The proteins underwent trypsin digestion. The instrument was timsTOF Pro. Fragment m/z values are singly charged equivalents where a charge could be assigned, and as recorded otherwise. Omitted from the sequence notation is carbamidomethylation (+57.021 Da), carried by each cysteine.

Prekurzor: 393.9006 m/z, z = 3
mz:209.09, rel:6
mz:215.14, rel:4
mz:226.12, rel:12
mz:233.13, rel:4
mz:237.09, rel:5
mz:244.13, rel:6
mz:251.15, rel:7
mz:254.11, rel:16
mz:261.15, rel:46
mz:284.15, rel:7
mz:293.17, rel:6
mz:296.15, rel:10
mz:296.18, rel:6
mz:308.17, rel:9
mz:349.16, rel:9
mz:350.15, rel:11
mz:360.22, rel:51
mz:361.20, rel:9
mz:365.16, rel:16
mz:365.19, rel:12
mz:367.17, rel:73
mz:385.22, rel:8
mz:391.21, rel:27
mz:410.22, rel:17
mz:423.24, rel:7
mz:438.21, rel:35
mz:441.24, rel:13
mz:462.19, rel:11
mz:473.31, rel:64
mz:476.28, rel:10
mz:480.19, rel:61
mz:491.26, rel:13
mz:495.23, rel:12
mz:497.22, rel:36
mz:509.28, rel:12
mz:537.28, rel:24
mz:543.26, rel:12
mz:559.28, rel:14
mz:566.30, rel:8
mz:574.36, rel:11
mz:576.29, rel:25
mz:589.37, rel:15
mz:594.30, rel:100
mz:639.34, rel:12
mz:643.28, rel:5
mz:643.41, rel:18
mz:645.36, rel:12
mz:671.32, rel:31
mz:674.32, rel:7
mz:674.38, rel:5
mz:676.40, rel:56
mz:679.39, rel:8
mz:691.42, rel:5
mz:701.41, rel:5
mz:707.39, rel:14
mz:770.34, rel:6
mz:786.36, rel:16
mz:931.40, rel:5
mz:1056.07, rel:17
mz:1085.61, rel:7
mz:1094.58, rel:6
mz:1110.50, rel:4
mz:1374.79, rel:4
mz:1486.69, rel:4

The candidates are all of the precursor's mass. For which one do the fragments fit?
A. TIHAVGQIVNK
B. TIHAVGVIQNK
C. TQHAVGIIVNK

Answer: C, TQHAVGIIVNK. Count the b and y ions that match: 6 for A, 3 for B and 9 for C.

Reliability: 99%
Peak assignments:
594.30: b6
367.17: b3
473.31: y4
360.22: y3
261.15: y2
438.21: b4
576.29: b6-H2O
537.28: b5
643.41: y6
410.22: a4
707.39: b7
365.19: int HAVG
509.28: a5
350.15: b3-NH3
308.17: int HAV
349.16: b3-H2O
679.39: a7
566.30: a6
244.13: y2-NH3